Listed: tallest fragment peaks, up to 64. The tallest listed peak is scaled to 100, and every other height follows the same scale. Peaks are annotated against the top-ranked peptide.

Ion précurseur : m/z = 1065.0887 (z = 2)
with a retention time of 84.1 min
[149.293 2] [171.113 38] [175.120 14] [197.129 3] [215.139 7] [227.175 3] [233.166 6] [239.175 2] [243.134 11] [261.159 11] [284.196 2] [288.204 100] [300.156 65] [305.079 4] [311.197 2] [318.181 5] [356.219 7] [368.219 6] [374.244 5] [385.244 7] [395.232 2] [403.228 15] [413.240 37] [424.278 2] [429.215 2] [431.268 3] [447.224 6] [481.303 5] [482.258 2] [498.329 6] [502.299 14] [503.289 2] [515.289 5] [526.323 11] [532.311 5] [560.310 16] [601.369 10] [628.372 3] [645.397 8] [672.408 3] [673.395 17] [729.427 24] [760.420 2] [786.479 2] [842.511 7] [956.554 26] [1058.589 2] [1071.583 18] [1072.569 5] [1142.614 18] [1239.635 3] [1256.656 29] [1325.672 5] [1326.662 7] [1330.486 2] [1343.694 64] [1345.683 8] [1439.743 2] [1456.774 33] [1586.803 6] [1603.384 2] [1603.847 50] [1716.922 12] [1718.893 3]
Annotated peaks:
175.120,y1
288.204,y2
403.228,y3
502.299,y4
601.369,y5
672.408,y6
729.427,y7
842.511,y8
956.554,y9
1071.583,y10
1142.614,y11
1256.656,y12
1343.694,y13
1456.774,y14
1603.847,y15
1716.922,y16
171.113,b2
300.156,b3
413.240,b4
526.323,b5
673.395,b6
786.479,b7
1058.589,b10
1239.635,y12-NH3
1325.672,y13-H2O
1326.662,y13-NH3
395.232,b4-H2O
1439.743,b14-H2O
385.244,a4
498.329,a5
645.397,a6
215.139,internal IE-CO
227.175,internal II
233.166,internal IF-CO
243.134,internal IE
261.159,internal IF
356.219,internal IEI
374.244,internal IIF
503.289,internal EIIF
Candidate peptides:
- GIEIIFLSNADNLGAVVDLR, 0.99
Formula: C95H157N25O30
Theoretical neutral mass: 2128.1528 Da
Precursor mass error: +4.7 ppm
Intensity explained: 87%
Backbone bonds with an ion: 18 of 19
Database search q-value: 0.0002
Protein match: UTP--glucose-1-phosphate uridylyltransferase (SMACR_04810, A0A8S8ZWD4)
Protein positions: 256-275
Measured neutral mass: 2128.163 Da
Order taken from the database: G1-I2

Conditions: This one is from Sordaria macrospora. Experimental condition: genotype: wild type; medium: SWG medium. Proteins were proteolysed with trypsin. Tandem mass spectra were obtained on Q Exactive HF by means of HCD fragmentation.